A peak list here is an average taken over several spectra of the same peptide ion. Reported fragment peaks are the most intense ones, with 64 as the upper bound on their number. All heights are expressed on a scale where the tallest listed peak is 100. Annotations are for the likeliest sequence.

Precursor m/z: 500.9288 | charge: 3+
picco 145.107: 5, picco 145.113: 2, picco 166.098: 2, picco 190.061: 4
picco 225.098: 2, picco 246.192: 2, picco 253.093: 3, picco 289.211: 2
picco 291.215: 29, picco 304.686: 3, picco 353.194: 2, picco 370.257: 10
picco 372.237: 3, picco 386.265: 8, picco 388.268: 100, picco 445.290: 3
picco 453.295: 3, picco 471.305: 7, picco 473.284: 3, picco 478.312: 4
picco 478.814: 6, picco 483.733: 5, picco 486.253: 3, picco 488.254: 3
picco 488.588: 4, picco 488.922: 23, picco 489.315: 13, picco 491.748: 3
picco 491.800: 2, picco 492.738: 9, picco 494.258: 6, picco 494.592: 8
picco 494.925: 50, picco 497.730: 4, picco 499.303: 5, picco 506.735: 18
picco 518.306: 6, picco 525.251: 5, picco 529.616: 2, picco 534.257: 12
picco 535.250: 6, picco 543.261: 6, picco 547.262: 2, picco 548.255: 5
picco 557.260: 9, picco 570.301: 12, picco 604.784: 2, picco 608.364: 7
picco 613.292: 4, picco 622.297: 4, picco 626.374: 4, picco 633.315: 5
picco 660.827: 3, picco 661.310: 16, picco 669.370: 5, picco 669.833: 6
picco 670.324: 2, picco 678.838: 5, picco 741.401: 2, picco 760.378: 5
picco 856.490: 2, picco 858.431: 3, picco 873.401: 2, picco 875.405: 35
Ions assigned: 291.215 (y1 +K(itraq4)); 388.268 (y2 +P); 489.315 (y3 +T); 626.374 (y4 +H); 741.401 (y5 +D); 622.297 (y9^2); 372.237 (b2 +(itraq4)-LN); 661.310 (b4 +EC(cam)); 760.378 (b5 +V); 875.405 (b6 +D); 506.735 (b7^2 +H); 557.260 (b8^2 +T); 370.257 (y2-H2O); 471.305 (y3-H2O); 608.364 (y4-H2O); 304.686 (y4-H2O^2); 491.748 (y7-H2O^2); 613.292 (y9-H2O^2); 497.730 (b7-H2O^2); 548.255 (b8-H2O^2); 473.284 (a3); 633.315 (a4); 494.925 (p-H2O^3); 225.098 (internal-DH-CO); 253.093 (internal-DH); 145.107 (tag ion)
Peptide matches:
  (itraq4)-LNEC(cam)VDHTPK(itraq4) (0.99)
Modifications: an iTRAQ 4-plex tag on the N-terminus, carbamidomethylation on C4 and an iTRAQ 4-plex tag on K10; Formula: C58[13C]6H105N17[15N]2O20S; Calculated monoisotopic mass: 1499.7646 Da; Matched intensity: 65%; Bonds covered: 8 of 9; Order taken from the database: E3-C4

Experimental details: The origin of the sample is Plasmodium falciparum. Fragmentation by HCD.